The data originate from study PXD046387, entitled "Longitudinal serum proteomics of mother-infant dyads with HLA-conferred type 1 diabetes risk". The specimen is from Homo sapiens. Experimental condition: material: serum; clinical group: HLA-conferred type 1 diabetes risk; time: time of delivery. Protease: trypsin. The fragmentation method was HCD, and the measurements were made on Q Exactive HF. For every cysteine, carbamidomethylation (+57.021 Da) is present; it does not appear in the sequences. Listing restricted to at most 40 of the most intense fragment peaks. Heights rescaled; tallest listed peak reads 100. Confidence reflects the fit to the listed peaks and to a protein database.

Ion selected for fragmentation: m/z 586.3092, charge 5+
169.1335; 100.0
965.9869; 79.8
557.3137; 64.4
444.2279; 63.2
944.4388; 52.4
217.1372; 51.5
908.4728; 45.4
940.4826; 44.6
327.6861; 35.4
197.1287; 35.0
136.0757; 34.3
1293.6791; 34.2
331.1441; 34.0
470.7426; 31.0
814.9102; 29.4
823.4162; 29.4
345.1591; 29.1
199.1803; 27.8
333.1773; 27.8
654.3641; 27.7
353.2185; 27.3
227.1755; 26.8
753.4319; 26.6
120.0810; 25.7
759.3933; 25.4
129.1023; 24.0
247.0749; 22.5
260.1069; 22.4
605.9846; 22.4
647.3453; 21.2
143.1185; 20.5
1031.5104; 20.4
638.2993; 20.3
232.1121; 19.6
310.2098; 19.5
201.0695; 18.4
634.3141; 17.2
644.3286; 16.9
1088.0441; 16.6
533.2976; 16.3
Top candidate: IACVLPVLMDGIQSHPQKPFYTVGEK (near certain, 99%)
Elemental formula: C133H211N33O37S2; Calculated mass: 2926.5085 Da; Error: +0.4 ppm; Explained intensity: 77%; Bonds covered: 14 of 25; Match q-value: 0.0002; Species: Homo sapiens; Order not fixed by the main ion series: I1-C3, G11-I12, S14-H15, P16-K18, P19-Y21, T22-V23, G24-K26
Labelled peaks:
169.1335; 100.0 (int PV-CO)
965.9869; 79.8 (y17++)
557.3137; 64.4 (b5)
444.2279; 63.2 (b4)
944.4388; 52.4 (?)
217.1372; 51.5 (?)
908.4728; 45.4 (y16++)
940.4826; 44.6 (y8)
327.6861; 35.4 (?)
197.1287; 35.0 (int PV)
136.0757; 34.3 (imm(Y))
1293.6791; 34.2 (y11)
331.1441; 34.0 (int ACV)
470.7426; 31.0 (y8++)
814.9102; 29.4 (y14-NH3++)
823.4162; 29.4 (y14++)
345.1591; 29.1 (b3)
199.1803; 27.8 (?)
333.1773; 27.8 (y3)
654.3641; 27.7 (b6)
353.2185; 27.3 (?)
227.1755; 26.8 (?)
753.4319; 26.6 (b7)
120.0810; 25.7 (imm(F))
759.3933; 25.4 (y13++)
129.1023; 24.0 (y1-H2O)
247.0749; 22.5 (int MD)
260.1069; 22.4 (int CV)
605.9846; 22.4 (y16+++)
647.3453; 21.2 (y11++)
143.1185; 20.5 (?)
1031.5104; 20.4 (y18++)
638.2993; 20.3 (?)
232.1121; 19.6 (int CV-CO)
310.2098; 19.5 (int VLP)
201.0695; 18.4 (?)
634.3141; 17.2 (?)
644.3286; 16.9 (y17+++)
1088.0441; 16.6 (y19++)
533.2976; 16.3 (y5)